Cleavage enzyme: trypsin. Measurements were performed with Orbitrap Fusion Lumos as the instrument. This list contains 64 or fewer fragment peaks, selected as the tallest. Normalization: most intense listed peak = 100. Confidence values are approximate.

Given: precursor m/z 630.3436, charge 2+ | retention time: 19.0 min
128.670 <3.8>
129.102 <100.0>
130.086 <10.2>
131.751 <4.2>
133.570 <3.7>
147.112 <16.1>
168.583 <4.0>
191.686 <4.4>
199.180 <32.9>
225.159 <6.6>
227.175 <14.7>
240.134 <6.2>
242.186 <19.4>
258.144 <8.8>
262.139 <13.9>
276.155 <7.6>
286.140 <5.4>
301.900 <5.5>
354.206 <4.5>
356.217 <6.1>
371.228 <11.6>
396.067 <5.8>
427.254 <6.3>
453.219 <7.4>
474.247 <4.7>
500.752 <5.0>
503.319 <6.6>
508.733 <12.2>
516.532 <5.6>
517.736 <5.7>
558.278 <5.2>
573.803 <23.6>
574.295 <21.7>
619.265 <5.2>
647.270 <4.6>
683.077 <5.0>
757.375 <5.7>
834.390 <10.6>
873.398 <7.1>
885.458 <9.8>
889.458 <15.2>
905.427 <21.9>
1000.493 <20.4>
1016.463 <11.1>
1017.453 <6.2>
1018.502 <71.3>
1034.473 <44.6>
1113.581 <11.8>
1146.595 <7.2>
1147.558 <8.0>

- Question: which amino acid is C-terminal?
  That is lysine (K).

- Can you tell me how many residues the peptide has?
  It contains 10 residues.

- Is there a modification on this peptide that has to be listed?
  The answer is no.

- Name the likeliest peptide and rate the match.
  LKEEQEKLDK (0.99)

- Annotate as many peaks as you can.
    129.102 y1-H2O
  1018.502 y8
  573.803 y9 2+
  1000.493 y8-H2O
  242.186 b2
  147.112 y1
  889.458 y7
  262.139 y2
  1113.581 b9
  371.228 b3
  130.086 y1-NH3
  885.458 b7
  1146.595 y9
  225.159 b2-NH3
  503.319 y4
  757.375 b6
  500.752 y8-H2O 2+
  354.206 b3-NH3